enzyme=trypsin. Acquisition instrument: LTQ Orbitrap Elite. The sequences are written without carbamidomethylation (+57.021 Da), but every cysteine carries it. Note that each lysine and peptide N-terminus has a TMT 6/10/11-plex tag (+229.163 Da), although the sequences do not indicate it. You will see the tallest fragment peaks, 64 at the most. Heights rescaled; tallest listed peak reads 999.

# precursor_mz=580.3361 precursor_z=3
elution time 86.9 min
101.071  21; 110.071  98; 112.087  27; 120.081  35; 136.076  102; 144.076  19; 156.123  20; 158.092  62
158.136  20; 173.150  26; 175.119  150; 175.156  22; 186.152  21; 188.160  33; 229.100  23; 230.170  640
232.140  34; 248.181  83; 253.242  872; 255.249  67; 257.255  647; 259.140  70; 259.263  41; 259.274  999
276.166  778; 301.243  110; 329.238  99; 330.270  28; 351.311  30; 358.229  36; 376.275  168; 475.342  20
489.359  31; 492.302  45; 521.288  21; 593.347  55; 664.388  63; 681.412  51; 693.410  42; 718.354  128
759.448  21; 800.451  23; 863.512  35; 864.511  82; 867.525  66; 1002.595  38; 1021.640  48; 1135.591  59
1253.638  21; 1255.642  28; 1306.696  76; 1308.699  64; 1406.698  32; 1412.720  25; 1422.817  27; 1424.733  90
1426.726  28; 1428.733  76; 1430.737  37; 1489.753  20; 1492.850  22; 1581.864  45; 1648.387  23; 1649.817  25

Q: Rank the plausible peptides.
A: VYTAKPMVDTR
ID confidence: 99%
Other candidates: none

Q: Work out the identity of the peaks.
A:
112.087 → imm. R-NH3
136.076 → imm. Y
158.092 → y1-NH3
175.119 → y1
230.170 → tag ion
259.140 → y2-NH3
276.166 → y2
301.243 → a1
329.238 → b1
492.302 → b2
593.347 → b3
664.388 → b4
693.410 → int YTAK
718.354 → y6
1021.640 → b5

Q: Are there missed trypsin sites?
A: No.